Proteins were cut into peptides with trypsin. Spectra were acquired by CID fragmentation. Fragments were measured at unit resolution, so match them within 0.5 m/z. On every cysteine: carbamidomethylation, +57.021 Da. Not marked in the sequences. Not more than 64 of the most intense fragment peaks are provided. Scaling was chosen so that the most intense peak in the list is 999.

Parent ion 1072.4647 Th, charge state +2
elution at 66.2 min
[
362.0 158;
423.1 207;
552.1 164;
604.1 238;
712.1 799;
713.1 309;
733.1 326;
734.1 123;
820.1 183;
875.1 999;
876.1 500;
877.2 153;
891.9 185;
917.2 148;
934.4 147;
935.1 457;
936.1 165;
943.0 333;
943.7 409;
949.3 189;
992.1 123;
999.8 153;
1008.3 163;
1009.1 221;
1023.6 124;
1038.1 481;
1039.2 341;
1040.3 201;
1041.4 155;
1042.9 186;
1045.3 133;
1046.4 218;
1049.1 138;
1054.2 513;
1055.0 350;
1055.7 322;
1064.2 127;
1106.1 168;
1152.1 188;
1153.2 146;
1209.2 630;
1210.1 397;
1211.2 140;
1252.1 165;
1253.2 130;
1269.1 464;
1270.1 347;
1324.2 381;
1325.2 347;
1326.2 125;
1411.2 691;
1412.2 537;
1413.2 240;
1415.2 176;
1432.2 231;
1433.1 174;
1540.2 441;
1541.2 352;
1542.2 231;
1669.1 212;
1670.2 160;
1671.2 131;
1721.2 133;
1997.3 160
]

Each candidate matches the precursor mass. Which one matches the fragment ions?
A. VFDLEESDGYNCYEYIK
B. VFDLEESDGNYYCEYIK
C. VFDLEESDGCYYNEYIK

Answer: B
b and y ion matches: 18 for A, 22 for B and 16 for C.

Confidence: 0.99
Interpreted peaks:
- 875.1: y6
- 712.1: y5
- 1411.2: y11
- 1209.2: y9
- 1412.2: y11 isotope
- 876.1: y6 isotope
- 1038.1: y7
- 1269.1: b11
- 935.1: b8
- 1540.2: y12
- 1210.1: y9 isotope
- 1324.2: y10
- 1541.2: y12 isotope
- 1270.1: b11 isotope
- 1325.2: y10 isotope
- 1039.2: y7 isotope
- 733.1: b6
- 713.1: y5 isotope
- 604.1: b5
- 1432.2: b12
- 423.1: y3
- 949.3: y15++
- 1152.1: y8
- 891.9: y14++
- 820.1: b7
- 1415.2: b12-NH3
- 1433.1: b12 isotope
- 1106.1: b10
- 1252.1: b11-NH3
- 936.1: b8 isotope
- 552.1: y4
- 362.0: b3
- 917.2: b8-H2O
- 1153.2: y8 isotope
- 1721.2: b14
- 1253.2: b11-NH3 isotope
- 734.1: b6 isotope
- 992.1: b9